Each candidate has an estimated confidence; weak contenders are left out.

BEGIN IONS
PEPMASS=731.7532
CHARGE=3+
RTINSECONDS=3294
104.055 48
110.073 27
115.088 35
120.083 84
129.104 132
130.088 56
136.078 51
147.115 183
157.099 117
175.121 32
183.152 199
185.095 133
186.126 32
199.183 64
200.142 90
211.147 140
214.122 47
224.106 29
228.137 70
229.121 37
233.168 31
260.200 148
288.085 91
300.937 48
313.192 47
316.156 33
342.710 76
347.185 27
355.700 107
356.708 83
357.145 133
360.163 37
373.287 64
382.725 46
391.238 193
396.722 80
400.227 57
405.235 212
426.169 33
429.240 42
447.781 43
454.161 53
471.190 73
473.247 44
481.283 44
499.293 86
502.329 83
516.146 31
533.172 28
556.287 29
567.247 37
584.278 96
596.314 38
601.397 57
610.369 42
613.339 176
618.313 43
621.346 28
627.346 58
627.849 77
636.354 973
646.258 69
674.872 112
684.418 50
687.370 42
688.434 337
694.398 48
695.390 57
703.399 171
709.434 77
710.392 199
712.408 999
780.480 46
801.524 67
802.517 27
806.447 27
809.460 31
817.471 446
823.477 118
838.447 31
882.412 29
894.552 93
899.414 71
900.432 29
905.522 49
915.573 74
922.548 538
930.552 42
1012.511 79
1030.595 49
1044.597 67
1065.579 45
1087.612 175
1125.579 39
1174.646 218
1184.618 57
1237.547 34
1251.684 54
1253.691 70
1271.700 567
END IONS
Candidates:
1) VGDKVNVPLPSGDNISVEILK, 0.99
Mods: none | Molecular formula: C97H165N25O32 | Theoretical neutral mass: 2192.2052 Da | Precursor error: +14.8 ppm | Share of listed intensity explained: 67% | Bonds covered: 17 of 20 | Observed mass: 2192.238 Da
Annotation: 147.115: y1; 260.200: y2; 373.287: y3; 502.329: y4; 601.397: y5; 688.434: y6; 801.524: y7; 1030.595: y9; 1087.612: y10; 1174.646: y11; 1271.700: y12; 636.354: y12^2+; 157.099: b2; 400.227: b4; 499.293: b5; 613.339: b6; 712.408: b7; 356.708: b7^2+; 809.460: b8; 405.235: b8^2+; 922.548: b9; 130.088: y1-NH3; 1253.691: y12-H2O; 627.346: y12-H2O^2+; 481.283: b5-H2O; 596.314: b6-NH3; 694.398: b7-H2O; 396.722: b8-NH3^2+; 905.522: b9-NH3; 129.104: a2; 894.552: a9; 183.152: PL-CO internal; 185.095: PS internal; 186.126: VN-CO internal; 200.142: NI-CO internal; 211.147: PL internal; 214.122: VN internal; 228.137: NI internal; 229.121: VE internal; 313.192: VNV internal; 316.156: SVE internal; 357.145: PSGD internal; 429.240: ISVE internal; 471.190: PSGDN internal; 584.278: PSGDNI internal; 627.849: y12-H2O^2+ isotope

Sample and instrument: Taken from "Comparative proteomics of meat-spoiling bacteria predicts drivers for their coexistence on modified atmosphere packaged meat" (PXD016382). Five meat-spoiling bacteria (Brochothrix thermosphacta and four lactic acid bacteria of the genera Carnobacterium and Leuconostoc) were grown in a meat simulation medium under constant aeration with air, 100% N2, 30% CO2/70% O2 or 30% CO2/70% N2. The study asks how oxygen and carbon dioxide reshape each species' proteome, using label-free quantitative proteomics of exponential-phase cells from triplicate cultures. The sample: material: bacterial cells; medium: meat simulation medium; time: exponential growth phase. For digestion, trypsin was used. Note that the data were acquired on Q Exactive HF-X with HCD fragmentation.